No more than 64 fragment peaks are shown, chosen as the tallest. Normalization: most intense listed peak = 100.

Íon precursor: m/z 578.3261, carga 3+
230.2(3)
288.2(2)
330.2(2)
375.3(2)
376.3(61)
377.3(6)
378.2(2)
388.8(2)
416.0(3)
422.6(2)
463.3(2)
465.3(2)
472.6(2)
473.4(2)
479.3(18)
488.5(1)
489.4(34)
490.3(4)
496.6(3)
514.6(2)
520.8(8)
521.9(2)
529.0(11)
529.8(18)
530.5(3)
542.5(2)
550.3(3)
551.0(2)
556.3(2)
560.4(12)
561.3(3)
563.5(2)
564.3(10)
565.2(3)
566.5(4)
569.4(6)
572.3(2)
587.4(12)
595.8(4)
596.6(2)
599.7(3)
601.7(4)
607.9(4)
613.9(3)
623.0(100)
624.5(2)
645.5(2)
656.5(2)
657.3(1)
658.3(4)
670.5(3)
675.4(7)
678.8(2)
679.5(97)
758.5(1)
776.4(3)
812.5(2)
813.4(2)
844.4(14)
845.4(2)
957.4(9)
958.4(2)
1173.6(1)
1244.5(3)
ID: [TMT6plex]-C[Nethylmaleimide]TVGEITDALK[TMT6plex]
Posterior probability: 99%
Elemental formula: C70[13C]8H131N15[15N]2O24S; Intensity explained: 77%; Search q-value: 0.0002; Protein's organism: Mus musculus; Observed mass: 1731.956 Da
Interpreted peaks:
mz,ion
376.3,y(1)
377.3,y(1) iso1
388.8,y(5)^2+
479.3,b(6)^2+
489.4,y(2)
490.3,y(2) iso1
520.8,b(7)-H2O^2+
560.4,y(3)
561.3,y(3) iso1
572.3,precursor-H2O^3+
587.4,b(8)^2+
613.9,b(9)-H2O^2+
623.0,b(9)^2+
658.3,b(3)
670.5,b(10)-H2O^2+
675.4,y(4)
679.5,b(10)^2+
776.4,y(5)
844.4,b(5)
845.4,b(5) iso1
957.4,b(6)
958.4,b(6) iso1
1173.6,b(8)
1244.5,b(9)

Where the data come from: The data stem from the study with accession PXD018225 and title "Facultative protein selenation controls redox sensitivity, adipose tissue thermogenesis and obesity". The biological material was derived from Mus musculus. The digestion used trypsin. For these measurements the instrument was LTQ Orbitrap Velos and fragmentation was done by CID. The fragment scans are low resolution (about ±0.5 m/z).